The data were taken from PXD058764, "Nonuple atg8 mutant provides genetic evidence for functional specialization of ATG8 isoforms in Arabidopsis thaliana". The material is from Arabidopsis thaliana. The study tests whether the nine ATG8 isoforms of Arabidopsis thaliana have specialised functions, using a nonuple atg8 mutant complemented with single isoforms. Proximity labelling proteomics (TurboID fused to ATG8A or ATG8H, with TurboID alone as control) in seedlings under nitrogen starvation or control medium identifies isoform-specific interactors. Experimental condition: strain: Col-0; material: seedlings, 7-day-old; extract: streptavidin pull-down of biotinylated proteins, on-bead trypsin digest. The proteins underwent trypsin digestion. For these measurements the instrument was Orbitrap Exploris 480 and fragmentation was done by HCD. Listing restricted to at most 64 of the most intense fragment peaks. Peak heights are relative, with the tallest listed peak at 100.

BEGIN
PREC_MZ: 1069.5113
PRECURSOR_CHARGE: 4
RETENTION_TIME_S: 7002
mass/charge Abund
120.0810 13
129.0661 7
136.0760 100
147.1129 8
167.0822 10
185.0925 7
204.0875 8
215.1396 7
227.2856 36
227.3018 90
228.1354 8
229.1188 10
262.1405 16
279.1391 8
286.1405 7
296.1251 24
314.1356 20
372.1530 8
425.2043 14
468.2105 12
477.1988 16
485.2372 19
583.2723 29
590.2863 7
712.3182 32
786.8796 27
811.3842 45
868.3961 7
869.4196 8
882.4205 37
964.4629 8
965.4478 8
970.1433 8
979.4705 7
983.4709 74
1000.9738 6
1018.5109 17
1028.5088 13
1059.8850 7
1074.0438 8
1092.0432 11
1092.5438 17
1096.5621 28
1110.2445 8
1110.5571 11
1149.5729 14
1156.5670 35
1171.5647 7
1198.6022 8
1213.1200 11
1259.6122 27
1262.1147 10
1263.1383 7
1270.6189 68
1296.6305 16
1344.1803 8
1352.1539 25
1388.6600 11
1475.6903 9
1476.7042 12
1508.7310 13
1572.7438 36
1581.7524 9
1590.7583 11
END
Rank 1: GAENIVGGEHGKPTLLGFEEFEIDYPSEYITAVEGTYDK
ID confidence: secure, 99%
Mods: none
Elemental formula: C193H284N44O66
Explained intensity: 77%
Backbone bonds with an ion: 23 of 38
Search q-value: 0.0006
Neutral mass: 4274.016 Da
Order taken from the database: G1-A2, E3-N4, V6-H10, G11-K12, P13-E20, G35-T36
Peak labels: 120.0810: immonium F, 129.0661: b(2), 136.0760: immonium Y, 147.1129: y(1), 167.0822: internal-PS-18, 185.0925: internal-PS, 215.1396: internal-TL, 228.1354: internal-NI, 229.1188: internal-ID, 262.1405: y(2), 286.1405: internal-VEG, 296.1251: internal-PSE-18, 314.1356: internal-PSE, 372.1530: b(4), 425.2043: y(3), 468.2105: b(5)-17, 477.1988: internal-YPSE, 485.2372: b(5), 583.2723: y(5), 590.2863: internal-PSEYI, 712.3182: y(6), 786.8796: y(14)^2, 811.3842: y(7), 882.4205: y(8), 964.4629: b(10), 965.4478: y(9)-18, 983.4709: y(9), 1018.5109: b(20)^2, 1092.0432: b(21)^2, 1092.5438: b(21)^2 iso1, 1096.5621: y(10), 1149.5729: b(12), 1156.5670: b(22)^2, 1213.1200: b(23)^2, 1259.6122: y(11), 1262.1147: b(24)-17^2, 1270.6189: b(24)^2, 1352.1539: b(25)^2, 1388.6600: y(12), 1475.6903: y(13), 1476.7042: y(13) iso1, 1508.7310: b(28)^2, 1572.7438: y(14), 1581.7524: b(29)-17^2